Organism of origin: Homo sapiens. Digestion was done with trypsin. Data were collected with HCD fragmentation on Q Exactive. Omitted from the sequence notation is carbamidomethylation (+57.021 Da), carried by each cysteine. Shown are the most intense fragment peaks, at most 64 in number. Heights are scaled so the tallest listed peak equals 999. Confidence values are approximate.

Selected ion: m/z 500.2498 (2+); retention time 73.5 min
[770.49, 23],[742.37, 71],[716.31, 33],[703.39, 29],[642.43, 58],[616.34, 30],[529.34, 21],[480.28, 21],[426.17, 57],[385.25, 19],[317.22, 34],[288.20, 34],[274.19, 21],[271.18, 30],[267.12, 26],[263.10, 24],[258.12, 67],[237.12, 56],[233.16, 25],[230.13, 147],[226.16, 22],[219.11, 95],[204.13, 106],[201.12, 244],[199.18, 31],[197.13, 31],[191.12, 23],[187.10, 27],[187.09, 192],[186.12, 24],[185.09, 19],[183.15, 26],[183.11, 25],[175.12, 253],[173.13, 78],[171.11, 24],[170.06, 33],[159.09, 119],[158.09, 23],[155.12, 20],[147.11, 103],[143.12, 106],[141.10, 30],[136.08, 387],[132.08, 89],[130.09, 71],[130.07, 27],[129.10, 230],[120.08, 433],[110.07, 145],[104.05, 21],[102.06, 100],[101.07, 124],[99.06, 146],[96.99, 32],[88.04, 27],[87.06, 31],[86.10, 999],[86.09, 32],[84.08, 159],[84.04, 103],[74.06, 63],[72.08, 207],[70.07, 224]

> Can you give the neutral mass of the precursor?
Subtract 1.00728 from the m/z and multiply the result by 2: 998.485 Da.

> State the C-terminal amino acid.
Lysine (K).

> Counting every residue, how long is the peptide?
8 residues in total.

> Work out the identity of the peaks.
- 84.08: imm. K-NH3
- 86.10: imm. L/I
- 88.04: imm. D
- 120.08: imm. F
- 129.10: y1-H2O+
- 130.09: y1-NH3+
- 136.08: imm. Y
- 143.12: int LG-CO
- 147.11: y1+
- 159.09: imm. W
- 171.11: int LG
- 186.12: y2-H2O+
- 204.13: y2+
- 230.13: a2+
- 258.12: b2+
- 263.10: int FD
- 317.22: y3+
- 426.17: int FDY
- 480.28: y4+
- 742.37: y6+

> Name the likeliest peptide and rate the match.
#1 AWFDYLGK (high)

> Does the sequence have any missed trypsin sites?
None were missed.